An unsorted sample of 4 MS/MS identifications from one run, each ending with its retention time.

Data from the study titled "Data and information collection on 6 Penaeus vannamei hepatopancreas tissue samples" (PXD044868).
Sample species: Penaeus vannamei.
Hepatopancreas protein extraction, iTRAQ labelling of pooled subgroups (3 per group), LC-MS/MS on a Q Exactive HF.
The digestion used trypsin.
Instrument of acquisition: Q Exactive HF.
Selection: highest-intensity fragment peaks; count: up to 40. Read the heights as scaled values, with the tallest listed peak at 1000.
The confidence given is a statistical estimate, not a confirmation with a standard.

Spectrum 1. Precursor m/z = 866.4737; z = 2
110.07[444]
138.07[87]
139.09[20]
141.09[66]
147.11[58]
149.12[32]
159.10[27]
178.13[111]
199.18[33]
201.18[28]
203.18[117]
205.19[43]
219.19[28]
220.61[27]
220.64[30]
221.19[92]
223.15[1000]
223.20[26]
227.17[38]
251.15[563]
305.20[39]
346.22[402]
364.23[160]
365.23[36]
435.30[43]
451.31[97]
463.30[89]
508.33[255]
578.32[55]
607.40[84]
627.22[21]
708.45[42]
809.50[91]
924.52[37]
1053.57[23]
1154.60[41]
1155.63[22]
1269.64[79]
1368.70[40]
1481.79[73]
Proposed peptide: HILVDTEDTTVGK(itraq8)
Conf.: near certain
Ions assigned: y1 = 451.31; y2 = 508.33; y3 = 607.40; y4 = 708.45; y5 = 809.50; y6 = 924.52; y7 = 1053.57; y8 = 1154.60; y9 = 1269.64; y10 = 1368.70; y11 = 1481.79; b2 = 251.15; b3 = 364.23; b4 = 463.30; b5 = 578.32; b3-H2O = 346.22; a2 = 223.15; a4 = 435.30; internal IL-CO = 199.18; internal IL = 227.17; immonium H = 110.07
Elution time: 29.0 minutes

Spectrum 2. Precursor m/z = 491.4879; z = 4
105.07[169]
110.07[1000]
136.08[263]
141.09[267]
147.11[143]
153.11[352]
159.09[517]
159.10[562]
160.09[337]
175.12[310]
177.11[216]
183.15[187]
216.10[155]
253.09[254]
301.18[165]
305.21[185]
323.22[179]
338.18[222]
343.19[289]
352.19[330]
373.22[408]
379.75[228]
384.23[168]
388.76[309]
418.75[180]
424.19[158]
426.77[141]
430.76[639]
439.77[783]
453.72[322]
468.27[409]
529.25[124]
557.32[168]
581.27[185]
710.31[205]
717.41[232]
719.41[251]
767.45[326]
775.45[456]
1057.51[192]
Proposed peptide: (itraq8)-YWHDPLHENEYR
Conf.: near certain
Ions assigned: y1 = 175.12; y2 = 338.18; y4 = 581.27; y5 = 710.31; y6++ = 424.19; y8 = 1057.51; y8++ = 529.25; b1 = 468.27; b4++ = 453.72; immonium H = 110.07; immonium Y = 136.08; immonium W = 159.09
Elution time: 33.3 minutes

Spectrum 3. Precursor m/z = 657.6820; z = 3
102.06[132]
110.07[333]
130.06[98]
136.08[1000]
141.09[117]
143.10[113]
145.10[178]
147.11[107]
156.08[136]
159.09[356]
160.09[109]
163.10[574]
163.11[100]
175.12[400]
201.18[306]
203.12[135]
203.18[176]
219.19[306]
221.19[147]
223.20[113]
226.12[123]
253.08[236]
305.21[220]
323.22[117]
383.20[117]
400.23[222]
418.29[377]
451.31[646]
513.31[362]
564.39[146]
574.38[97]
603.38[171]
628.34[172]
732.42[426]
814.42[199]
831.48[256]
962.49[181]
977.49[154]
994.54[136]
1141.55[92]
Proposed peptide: (itraq8)-LGQEVYYWN(deam)LPQR
Conf.: near certain
Ions assigned: y1 = 175.12; y3 = 400.23; y4 = 513.31; y5 = 628.34; y6 = 814.42; y7 = 977.49; b1 = 418.29; b3 = 603.38; b4 = 732.42; b5 = 831.48; b6 = 994.54; y3-NH3 = 383.20; internal PQ = 226.12; immonium E = 102.06; immonium Y = 136.08; immonium W = 159.09
Elution time: 50.4 minutes

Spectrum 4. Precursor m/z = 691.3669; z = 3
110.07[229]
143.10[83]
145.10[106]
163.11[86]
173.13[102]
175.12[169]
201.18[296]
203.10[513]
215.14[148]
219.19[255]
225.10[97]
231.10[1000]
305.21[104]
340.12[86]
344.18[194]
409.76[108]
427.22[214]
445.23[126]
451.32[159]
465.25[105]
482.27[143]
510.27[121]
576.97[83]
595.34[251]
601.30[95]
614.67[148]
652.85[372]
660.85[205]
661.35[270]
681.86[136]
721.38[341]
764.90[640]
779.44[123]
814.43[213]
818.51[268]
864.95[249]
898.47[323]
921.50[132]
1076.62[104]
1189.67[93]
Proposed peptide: TELTVSHDFSHPNRK(itraq8)
Conf.: near certain
Ions assigned: y1 = 451.32; y4 = 818.51; y4++ = 409.76; y7 = 1189.67; y7++ = 595.34; y8++ = 652.85; y9++ = 721.38; y10++ = 764.90; y11++ = 814.43; y12++ = 864.95; y12+++ = 576.97; y13++ = 921.50; y13+++ = 614.67; b2 = 231.10; b3 = 344.18; b4 = 445.23; b4-H2O = 427.22; a2 = 203.10; internal LT = 215.14; internal SH = 225.10; internal SHD = 340.12; immonium H = 110.07
Elution time: 23.7 minutes